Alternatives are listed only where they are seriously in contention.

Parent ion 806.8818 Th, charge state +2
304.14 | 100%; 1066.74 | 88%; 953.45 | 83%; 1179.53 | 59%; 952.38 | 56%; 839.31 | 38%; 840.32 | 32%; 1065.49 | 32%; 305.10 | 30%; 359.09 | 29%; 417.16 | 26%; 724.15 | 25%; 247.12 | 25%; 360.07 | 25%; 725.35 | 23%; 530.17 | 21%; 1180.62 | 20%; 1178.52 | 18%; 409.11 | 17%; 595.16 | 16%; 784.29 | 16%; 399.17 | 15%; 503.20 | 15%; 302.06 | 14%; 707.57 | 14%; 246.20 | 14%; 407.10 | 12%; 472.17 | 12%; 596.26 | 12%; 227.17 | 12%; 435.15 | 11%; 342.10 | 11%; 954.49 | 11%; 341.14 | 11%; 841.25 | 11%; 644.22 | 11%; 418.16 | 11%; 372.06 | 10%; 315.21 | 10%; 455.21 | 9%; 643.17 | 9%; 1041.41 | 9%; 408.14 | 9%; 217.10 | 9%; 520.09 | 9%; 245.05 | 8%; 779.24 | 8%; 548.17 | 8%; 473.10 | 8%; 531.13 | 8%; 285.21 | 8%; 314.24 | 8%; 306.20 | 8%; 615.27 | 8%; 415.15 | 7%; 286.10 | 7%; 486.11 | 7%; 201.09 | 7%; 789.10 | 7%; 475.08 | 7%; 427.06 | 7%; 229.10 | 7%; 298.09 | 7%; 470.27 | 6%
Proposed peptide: MDGMLLLDEWYAR
Match confidence: 99%
Runners-up: none in contention
Calculated mass: 1611.7425 Da
Error: +4.0 ppm
Share of listed intensity explained: 38%
Bonds covered: 10 of 12
Protein match: Uncharacterized N-acetyltransferase YfmK (yfmK, O34536)
Protein positions: 31-43
Taxon: Bacillus subtilis
Observed mass: 1611.749 Da
Labelled peaks: y2+ (246.20); b2+ (247.12); b3+ (304.14); a4+ (407.10); y3+ (409.11); b4-H2O+ (417.16); b4+ (435.15); a5+ (520.09); b5-H2O+ (530.17); b5-H2O+ 13C (531.13); b5+ (548.17); y4+ (595.16); b6-H2O+ (643.17); y5+ (724.15); y6+ (839.31); y7+ (952.38); y8+ (1065.49); y9+ (1178.52)

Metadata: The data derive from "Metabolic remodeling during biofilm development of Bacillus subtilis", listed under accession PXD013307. Organism: Bacillus subtilis subsp. subtilis NCIB 3610 = ATCC 6051 = DSM 10. Sample conditions: strain: NCIB 3610; material: pellicle biofilm cells; time: 32 h. enzyme=trypsin. Dissociation method: HCD. MS2 resolution: low (0.5 m/z tolerance).